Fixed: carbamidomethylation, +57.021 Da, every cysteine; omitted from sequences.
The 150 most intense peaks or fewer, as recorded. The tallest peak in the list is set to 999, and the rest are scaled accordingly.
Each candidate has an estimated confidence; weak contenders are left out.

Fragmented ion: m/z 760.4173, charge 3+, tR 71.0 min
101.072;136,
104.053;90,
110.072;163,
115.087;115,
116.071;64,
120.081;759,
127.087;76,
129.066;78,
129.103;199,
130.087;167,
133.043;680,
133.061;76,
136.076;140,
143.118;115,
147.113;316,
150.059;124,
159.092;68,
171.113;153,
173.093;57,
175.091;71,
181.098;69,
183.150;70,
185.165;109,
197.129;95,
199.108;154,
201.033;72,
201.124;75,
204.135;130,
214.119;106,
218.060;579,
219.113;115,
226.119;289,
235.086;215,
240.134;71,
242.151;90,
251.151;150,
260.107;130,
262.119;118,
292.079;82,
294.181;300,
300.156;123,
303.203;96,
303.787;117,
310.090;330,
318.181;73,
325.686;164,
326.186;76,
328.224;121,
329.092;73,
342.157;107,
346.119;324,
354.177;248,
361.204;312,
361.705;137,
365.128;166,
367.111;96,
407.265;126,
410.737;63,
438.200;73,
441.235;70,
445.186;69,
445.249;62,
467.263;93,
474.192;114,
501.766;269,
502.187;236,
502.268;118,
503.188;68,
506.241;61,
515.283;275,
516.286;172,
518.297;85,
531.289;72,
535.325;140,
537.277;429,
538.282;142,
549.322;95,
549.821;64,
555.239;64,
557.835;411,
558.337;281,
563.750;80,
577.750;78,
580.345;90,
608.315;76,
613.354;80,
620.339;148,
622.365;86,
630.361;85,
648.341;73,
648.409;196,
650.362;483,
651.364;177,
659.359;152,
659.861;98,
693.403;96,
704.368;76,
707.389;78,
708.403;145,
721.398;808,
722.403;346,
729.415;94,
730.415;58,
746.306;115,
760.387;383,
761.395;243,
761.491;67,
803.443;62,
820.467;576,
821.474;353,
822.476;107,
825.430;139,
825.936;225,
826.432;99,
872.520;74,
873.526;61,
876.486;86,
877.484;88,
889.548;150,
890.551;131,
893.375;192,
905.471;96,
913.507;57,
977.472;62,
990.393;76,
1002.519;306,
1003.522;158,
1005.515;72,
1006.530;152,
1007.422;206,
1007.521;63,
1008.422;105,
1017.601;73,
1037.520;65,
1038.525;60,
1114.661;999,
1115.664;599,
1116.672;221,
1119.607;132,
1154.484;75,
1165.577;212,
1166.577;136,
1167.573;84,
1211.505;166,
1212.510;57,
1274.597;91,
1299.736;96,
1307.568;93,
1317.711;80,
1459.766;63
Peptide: HLTNAIAVCGQPQQLLQLFK
Match confidence: 99%
Mods: only the fixed ones; Monoisotopic mass: 2278.2256 Da; Mass error: +2.0 ppm; Matched intensity: 60%; Backbone bonds with an ion: 15 of 19; Protein: Mitochondrial import receptor subunit TOM20 homolog (LOC116288378, A0A6P8HEL8); Measured neutral mass: 2278.230 Da; Order taken from the database: H1-L2, T3-A5, Q14-L15
Fragment annotation:
y9 1114.661
b7 721.398
Imm-F 120.081
Imm-C(cam) 133.043
y9 13C 1115.664
internal CG 218.060
b8 820.467
b6 650.362
b5 537.277
y9 2+ 557.835
b8 13C 821.474
b7 13C 722.403
internal CGQ 346.119
y1 147.113
b7 2+ 361.204
y2 294.181
internal QP 226.119
y9 2+ 13C 558.337
internal QPQ 354.177
y9 13C2 1116.672
b11 1165.577
y1-H2O 129.103
y5 648.409
b6 13C 651.364
y1-NH3 130.087
b6 2+ 325.686
Imm-H 110.072
internal AV 171.113
y18-NH3 2+ 1006.530
b2 251.151
y7 889.548
internal PQQLLQ 708.403
b5 13C 538.282
y4 535.325
b7 2+ 13C 361.705
b11 13C 1166.577
Imm-Q 101.072
y7 13C 890.551
y3 2+ 204.135
internal VC 260.107
y3 407.265
internal AV-CO 143.118
b8 13C2 822.476
y11 1299.736
a7 693.403
y9-NH3 2+ 549.322
internal PQQL 467.263
internal PQQLL 580.345
internal QL 242.151
a6 622.365
y4-NH3 518.297
b11 13C2 1167.573
y10-NH3 2+ 613.354
b7-NH3 704.368
b6 2+ 13C 326.186
y7-NH3 872.520
y8 1017.601
internal VCGQ 445.186
b10 1037.520
y9-NH3 2+ 13C 549.821
y12 1459.766
b8 2+ 410.737
b8-NH3 803.443
y7-NH3 13C 873.526
b10 13C 1038.525

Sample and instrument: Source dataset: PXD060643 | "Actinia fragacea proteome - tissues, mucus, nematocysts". The specimen is from Actinia fragacea. Recorded for this sample: extract: SDT buffer protein extract, trypsin digest. enzyme=trypsin. Precursors were fragmented using HCD; instrument: Q Exactive HF.